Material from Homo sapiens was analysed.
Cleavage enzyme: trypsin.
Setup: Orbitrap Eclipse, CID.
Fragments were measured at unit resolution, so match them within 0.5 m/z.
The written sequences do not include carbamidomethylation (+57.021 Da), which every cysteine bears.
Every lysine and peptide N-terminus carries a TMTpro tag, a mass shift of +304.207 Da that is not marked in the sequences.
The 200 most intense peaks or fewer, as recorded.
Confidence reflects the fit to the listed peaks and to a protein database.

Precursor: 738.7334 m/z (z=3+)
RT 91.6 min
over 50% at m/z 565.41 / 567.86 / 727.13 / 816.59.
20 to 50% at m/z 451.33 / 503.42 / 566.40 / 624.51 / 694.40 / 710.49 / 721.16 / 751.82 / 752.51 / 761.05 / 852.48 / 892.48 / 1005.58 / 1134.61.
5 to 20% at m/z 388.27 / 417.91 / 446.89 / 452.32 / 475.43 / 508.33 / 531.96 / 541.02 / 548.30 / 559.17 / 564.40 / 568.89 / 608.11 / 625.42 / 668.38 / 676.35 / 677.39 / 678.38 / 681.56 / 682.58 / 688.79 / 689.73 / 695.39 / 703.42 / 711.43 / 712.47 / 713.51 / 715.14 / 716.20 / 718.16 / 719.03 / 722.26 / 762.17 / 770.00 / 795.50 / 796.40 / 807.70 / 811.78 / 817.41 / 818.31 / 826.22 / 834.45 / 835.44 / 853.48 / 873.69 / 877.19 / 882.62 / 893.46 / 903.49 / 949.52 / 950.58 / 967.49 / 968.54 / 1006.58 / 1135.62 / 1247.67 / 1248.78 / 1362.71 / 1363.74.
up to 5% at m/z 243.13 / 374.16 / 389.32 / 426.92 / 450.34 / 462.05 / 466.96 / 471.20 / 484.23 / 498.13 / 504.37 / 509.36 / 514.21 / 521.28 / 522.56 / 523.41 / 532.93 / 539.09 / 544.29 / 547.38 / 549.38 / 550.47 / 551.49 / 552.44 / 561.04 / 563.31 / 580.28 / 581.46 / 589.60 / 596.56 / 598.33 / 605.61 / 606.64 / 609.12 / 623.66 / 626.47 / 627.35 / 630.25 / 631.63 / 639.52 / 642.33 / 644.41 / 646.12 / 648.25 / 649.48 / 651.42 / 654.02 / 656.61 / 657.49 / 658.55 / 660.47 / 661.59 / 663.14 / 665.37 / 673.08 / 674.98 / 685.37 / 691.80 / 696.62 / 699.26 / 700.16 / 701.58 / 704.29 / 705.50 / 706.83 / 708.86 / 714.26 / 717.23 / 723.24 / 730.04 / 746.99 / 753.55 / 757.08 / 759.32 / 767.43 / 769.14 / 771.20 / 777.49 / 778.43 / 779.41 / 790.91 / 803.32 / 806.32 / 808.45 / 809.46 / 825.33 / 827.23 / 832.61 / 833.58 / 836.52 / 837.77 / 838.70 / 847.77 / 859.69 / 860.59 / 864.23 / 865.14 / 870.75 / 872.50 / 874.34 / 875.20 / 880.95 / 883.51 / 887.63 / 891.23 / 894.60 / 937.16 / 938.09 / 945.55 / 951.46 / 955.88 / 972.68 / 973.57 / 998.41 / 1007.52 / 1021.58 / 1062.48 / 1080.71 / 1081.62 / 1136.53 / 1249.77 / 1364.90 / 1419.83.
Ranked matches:
1) LDN(deam)LMLELDGTENK, probability 0.90
Formula: C83[13C]14H162N18[15N]4O33S; Calculated mass: 2213.1746 Da; Error: +1.7 ppm; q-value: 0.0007; Protein match: Gamma-enolase (ENO2, P09104); Position in protein: 90-103; Species: Homo sapiens; Residues the ladder does not order: L1-L4
Ions assigned: 816.59 [b12-H2O++]; 565.41 [y2]; 567.86 [b7++]; 727.13 [y10++]; 761.05 [b11++]; 624.51 [b8++]; 451.33 [y1]; 892.48 [b5]; 694.40 [y3]; 710.49 [b10++]; 751.82 [b11-H2O++]; 503.42 [b6++]; 1134.61 [b7]; 852.48 [y5]; 1005.58 [b6]; 566.40 [y2 M+1]; 695.39 [y3 M+1]; 893.46 [b5 M+1]; 677.39 [y3-NH3]; 548.30 [y2-NH3]; 882.62 [b13++]; 873.69 [b13-H2O++]; 835.44 [y5-NH3]; 967.49 [y6]; 1247.67 [b8]; 1135.62 [b7 M+1]; 1006.58 [b6 M+1]; 1362.71 [b9]; 949.52 [y6-H2O]; 834.45 [y5-H2O]; 531.96 [y7-H2O++]; 795.50 [y4]; 678.38 [y3-NH3 M+1]; 968.54 [y6 M+1]; 452.32 [y1 M+1]; 1248.78 [b8 M+1]; 853.48 [y5 M+1]; 1363.74 [b9 M+1]; 549.38 [y2-NH3 M+1]; 1419.83 [b10]; 836.52 [y5-NH3 M+1]